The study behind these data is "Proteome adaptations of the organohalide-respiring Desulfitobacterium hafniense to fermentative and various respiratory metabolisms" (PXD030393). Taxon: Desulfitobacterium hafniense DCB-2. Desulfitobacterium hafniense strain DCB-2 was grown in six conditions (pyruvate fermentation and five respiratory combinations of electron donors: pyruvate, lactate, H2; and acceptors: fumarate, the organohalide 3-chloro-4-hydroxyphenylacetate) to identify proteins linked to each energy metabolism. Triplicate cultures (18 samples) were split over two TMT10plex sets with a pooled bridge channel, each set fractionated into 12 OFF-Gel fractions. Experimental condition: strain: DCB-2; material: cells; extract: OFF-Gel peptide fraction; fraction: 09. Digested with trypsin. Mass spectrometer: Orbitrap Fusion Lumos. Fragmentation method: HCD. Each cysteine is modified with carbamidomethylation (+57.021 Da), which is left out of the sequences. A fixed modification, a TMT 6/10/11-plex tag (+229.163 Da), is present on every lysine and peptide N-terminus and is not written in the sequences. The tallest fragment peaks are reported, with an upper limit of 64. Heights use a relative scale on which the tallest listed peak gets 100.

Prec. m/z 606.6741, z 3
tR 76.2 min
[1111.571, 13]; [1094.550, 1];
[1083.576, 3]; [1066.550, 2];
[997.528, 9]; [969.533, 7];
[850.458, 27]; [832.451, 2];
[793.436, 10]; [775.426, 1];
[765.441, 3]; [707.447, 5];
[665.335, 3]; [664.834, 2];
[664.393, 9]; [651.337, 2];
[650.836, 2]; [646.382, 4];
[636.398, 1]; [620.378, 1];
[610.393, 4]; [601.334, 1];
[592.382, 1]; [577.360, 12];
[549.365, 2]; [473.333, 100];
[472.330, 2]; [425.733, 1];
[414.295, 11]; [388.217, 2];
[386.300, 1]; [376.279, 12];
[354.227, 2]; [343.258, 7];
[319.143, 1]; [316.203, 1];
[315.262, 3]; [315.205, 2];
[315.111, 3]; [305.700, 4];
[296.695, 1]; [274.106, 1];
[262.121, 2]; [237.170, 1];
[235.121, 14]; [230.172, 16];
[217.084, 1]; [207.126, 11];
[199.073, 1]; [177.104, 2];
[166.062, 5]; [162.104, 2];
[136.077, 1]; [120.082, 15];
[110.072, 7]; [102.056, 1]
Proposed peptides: {"LAYSEGFNPHPK": "high"}
Calculated mass: 1816.9878 Da
Share of listed intensity explained: 92%
Protein's organism: Desulfitobacterium hafniense
Residues whose order the peaks leave open: none
Fragment assignments: 376.279: y1 | 473.333: y2 | 237.170: y2^2+ | 610.393: y3 | 305.700: y3^2+ | 707.447: y4 | 354.227: y4^2+ | 343.258: b1 | 414.295: b2 | 577.360: b3 | 664.393: b4 | 793.436: b5 | 850.458: b6 | 997.528: b7 | 1111.571: b8 | 592.382: y3-18 | 646.382: b4-18 | 775.426: b5-18 | 832.451: b6-18 | 1094.550: b8-17 | 664.834: b10-17^2+ | 315.262: a1 | 386.300: a2 | 549.365: a3 | 636.398: a4 | 765.441: a5 | 969.533: a7 | 1083.576: a8 | 199.073: SE-18 internal | 207.126: PH-28 internal | 217.084: SE internal | 235.121: PH internal | 262.121: FN internal | 274.106: SEG internal | 319.143: GFN internal | 102.056: immonium E | 110.072: immonium H | 120.082: immonium F | 136.077: immonium Y | 230.172: intact tag | 665.335: b10-17^2+ isotope